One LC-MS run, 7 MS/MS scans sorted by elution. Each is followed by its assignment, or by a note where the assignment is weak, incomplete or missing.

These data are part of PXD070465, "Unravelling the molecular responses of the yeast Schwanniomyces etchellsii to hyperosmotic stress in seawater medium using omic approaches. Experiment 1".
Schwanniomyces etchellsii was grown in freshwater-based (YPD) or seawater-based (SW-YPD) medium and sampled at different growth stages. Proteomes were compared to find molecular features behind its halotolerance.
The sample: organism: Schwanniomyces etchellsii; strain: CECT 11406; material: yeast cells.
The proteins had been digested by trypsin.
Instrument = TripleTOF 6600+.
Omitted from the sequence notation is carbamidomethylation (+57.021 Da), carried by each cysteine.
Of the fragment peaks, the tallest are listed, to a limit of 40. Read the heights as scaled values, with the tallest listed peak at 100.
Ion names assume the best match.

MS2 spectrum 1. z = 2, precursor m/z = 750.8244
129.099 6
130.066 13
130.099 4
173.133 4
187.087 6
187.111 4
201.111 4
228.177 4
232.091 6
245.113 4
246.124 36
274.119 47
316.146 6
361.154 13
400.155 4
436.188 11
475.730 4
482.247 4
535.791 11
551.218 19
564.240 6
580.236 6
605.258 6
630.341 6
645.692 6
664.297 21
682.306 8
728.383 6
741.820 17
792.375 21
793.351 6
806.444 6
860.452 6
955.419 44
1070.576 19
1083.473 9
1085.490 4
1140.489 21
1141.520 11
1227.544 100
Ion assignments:
436.19 y3+ +CEK
551.22 y4+ +D
664.30 y5+ +I
955.42 y7+ +YQ
1083.47 y8+ +Q
1140.49 y9+ +G
1227.54 y10+ +S
274.12 b2+ +SW
361.15 b3+ +S
605.26 y10-H2O++
400.16 b4-H2O+
246.12 a2+
741.82 parent-H2O++
Best candidate: SWSGQYQIDCEK
Estimated probability: 0.99

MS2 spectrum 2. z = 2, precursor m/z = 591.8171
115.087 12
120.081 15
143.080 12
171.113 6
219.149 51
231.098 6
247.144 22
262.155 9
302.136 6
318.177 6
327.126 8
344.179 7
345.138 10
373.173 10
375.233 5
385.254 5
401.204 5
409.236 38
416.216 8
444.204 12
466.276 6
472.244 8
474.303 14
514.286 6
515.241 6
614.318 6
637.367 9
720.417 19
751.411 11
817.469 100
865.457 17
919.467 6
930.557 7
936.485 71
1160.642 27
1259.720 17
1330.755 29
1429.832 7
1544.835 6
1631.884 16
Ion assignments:
262.16 y2+ +SR
375.23 y3+ +L
474.30 y4+ +V
637.37 y5+ +Y
751.41 y6+ +N
865.46 y7+ +N
936.49 y8+ +A
247.14 b2+ +FV
318.18 b3+ +A
919.47 y8-NH3+
219.15 a2+
120.08 Imm-F
Best candidate: FVANNYVLSR
Estimated probability: 0.99
Probably co-isolated: AASDVAVTELPPTHPIR [z=3] - b2+ 143.08, b4+ 345.14, y3+ 385.25, b7+ 614.32, y6+ 720.42, y7+ 817.47, y8+ 930.56, y10+ 1160.64, y12+ 1330.76, y14+ 1544.84, y15+ 1631.88

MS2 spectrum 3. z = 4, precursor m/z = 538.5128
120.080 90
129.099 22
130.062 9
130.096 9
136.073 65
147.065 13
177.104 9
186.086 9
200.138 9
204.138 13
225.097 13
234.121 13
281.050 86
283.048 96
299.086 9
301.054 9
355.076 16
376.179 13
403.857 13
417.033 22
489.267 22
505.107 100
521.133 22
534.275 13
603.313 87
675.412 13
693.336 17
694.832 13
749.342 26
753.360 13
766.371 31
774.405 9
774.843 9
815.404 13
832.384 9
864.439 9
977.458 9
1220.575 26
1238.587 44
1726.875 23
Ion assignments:
204.14 y2+ +GK
376.18 y4+ +GD
489.27 y5+ +L
603.31 y6+ +N
766.37 y7+ +Y
1238.59 b12+
693.34 b13++ +F
749.34 y7-NH3+
815.40 y15-NH3++
1220.58 b12-H2O+
234.12 a2+
186.09 int(AN)
200.14 int(AK)
120.08 Imm-F
136.07 Imm-Y
Best candidate: NFDGAKPHVANSFYNLGDGK
Estimated probability: 0.90

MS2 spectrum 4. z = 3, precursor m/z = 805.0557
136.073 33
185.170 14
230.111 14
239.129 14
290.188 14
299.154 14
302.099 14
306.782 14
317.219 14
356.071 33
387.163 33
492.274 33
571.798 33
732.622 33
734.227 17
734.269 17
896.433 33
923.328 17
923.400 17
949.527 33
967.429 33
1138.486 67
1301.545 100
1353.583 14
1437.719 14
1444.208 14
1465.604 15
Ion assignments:
492.27 y4+
967.43 y8+
1138.49 y10+ +GN
1301.55 y11+ +Y
136.07 Imm-Y
Best candidate: APLKGPQVASYYGNNDDMPTFK
Estimated probability: 0.60

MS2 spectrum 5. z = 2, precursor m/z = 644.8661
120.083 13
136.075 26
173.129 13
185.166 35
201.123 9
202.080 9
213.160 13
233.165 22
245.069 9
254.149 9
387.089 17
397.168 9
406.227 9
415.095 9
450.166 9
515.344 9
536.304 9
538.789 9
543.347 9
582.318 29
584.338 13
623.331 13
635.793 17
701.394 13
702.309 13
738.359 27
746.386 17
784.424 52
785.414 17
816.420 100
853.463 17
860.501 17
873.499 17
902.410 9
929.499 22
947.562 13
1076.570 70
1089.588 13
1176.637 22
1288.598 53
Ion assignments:
701.39 y6+
816.42 y7+ +D
929.50 y8+ +I
1076.57 y9+ +F
538.79 y9++
213.16 b2+ +VI
185.17 a2+
120.08 Imm-F
Best candidate: VIFIDADQVLR
Estimated probability: 0.90

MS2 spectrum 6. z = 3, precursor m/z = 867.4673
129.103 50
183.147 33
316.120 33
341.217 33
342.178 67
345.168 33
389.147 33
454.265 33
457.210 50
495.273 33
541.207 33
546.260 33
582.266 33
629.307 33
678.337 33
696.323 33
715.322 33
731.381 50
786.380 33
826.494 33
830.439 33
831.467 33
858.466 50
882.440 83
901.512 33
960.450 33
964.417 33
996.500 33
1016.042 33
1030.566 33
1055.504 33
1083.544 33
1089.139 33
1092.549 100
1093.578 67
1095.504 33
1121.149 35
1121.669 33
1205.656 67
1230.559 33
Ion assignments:
882.44 y8+
1092.55 y10+ +PL
1205.66 y11+ +L
1016.04 y19++
342.18 b3+ +LNN
457.21 b4+ +D
129.10 y1-H2O+
341.22 int(LVQ)
Best candidate: LNNDLTVDGILVQLPLPGHLDESK
Estimated probability: 0.90

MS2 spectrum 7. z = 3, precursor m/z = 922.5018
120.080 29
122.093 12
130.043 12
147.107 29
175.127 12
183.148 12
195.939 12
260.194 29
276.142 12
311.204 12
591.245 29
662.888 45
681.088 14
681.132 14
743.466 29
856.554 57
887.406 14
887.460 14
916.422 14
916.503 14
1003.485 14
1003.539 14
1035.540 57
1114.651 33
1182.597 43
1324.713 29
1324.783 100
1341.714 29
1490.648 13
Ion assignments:
260.19 y2+ +IK
743.47 y6+
856.55 y7+ +I
1114.65 y9+ +EE
1324.78 y11+ +PI
662.89 y11++
1035.54 b9+
1182.60 b10+ +F
1003.49 b18-NH3++
916.50 parent-H2O+++
120.08 Imm-F
Best candidate: TLTFKEISDFTGTPIEEIEQLIIK
Estimated probability: 0.90